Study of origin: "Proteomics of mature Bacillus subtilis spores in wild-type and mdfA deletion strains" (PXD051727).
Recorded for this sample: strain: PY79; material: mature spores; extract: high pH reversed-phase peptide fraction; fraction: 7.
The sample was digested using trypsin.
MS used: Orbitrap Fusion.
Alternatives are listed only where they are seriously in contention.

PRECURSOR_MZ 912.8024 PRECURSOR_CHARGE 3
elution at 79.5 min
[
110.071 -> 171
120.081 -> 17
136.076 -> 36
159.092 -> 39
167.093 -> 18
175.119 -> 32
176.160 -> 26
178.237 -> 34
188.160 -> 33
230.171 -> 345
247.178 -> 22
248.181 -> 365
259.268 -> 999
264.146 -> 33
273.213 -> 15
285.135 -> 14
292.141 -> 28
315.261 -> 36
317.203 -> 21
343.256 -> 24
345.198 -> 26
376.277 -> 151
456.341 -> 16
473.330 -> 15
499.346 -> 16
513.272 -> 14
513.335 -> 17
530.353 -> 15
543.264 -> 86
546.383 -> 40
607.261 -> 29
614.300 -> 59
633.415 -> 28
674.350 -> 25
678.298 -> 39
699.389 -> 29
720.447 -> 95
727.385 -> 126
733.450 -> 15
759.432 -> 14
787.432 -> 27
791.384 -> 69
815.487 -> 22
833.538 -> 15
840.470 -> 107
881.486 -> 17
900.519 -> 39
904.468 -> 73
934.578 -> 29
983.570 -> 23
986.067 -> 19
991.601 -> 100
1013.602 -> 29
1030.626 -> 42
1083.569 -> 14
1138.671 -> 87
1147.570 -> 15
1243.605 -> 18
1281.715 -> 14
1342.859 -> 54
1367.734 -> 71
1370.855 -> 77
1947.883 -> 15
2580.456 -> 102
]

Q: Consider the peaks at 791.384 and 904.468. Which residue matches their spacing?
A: Difference 113.084, in line with leucine or isoleucine (L/I) (residue mass 113.084).

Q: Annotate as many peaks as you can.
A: 376.28 is y1 | 546.38 is y3 | 633.42 is y4 | 720.45 is y5 | 833.54 is y6 | 934.58 is y7 | 991.60 is y8 | 1138.67 is y9 | 345.20 is b1 | 607.26 is b3 | 678.30 is b4 | 791.38 is b5 | 904.47 is b6 | 1147.57 is b8 | 543.26 is b3-64 | 614.30 is b4-64 | 727.39 is b5-64 | 840.47 is b6-64 | 1083.57 is b8-64 | 1243.61 is b9-64 | 317.20 is a1 | 292.14 is internal PGH | 110.07 is H immonium | 120.08 is F immonium | 159.09 is W immonium | 230.17 is tag ion

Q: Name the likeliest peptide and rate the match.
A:
1. [TMT6plex]-DM[Oxidation]DAIIWGC[Carbamidomethyl]PGHFGTISSGLK[TMT6plex] 0.99

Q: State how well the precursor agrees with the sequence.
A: The theoretical m/z is 912.8012, which gives an error of +1.3 ppm.

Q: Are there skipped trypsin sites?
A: Missed cleavages: none.

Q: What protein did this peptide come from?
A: Uncharacterized protein YhcB (yhcB, P54586), residues 48 to 68.

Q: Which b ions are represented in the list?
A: b1, b3, b4, b5, b6 and b8.